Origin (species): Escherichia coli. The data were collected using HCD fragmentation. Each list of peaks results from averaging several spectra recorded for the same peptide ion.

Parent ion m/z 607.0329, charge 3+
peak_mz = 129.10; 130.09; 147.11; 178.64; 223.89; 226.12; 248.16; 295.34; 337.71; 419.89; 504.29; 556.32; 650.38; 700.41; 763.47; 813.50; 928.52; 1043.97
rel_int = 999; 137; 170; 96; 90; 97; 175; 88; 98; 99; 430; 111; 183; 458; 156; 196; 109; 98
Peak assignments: 129.10 y1-H2O; 130.09 y1-NH3; 147.11 y1; 248.16 y2; 504.29 b4; 650.38 y6; 700.41 b6; 763.47 y7; 813.50 b7; 928.52 b8
Ranked matches:
1. RLFSPVIDKLLFAATK (prob. 0.99)
Modifications: none
Chemical formula: C87H143N21O21
Intensity explained: 79%
Protein's organism: Escherichia coli